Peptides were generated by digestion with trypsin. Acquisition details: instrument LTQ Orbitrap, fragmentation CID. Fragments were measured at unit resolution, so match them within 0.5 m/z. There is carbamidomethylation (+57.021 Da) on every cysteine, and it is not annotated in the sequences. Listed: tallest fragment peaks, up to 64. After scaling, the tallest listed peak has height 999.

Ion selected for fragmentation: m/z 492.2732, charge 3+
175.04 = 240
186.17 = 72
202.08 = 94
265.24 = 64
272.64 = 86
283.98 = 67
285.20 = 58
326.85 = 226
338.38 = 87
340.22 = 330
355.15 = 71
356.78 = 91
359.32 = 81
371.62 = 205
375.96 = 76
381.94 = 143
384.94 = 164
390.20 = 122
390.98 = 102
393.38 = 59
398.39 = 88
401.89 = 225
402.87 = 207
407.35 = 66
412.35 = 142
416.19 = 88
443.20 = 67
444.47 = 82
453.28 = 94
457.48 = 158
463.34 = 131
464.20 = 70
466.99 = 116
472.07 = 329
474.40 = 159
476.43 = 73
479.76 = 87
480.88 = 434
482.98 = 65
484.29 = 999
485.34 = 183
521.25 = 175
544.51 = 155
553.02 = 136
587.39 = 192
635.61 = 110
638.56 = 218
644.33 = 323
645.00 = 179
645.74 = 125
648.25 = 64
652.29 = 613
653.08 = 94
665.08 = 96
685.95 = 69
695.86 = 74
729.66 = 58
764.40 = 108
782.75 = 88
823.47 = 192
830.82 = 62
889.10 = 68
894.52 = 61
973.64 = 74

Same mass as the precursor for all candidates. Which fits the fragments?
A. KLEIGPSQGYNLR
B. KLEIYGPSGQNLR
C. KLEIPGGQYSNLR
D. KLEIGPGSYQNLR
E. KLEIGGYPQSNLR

Candidate C. Series b and y, matched ions: 9 for A, 10 for B, 15 for C, 12 for D and 7 for E.

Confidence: secure
Matched peaks:
484.29 b4
652.29 y5
175.04 y1
326.85 y5^2
638.56 b6
823.47 b8
485.34 b4 iso1
412.35 b8^2
553.02 y10^2
186.17 b3^2
894.52 y8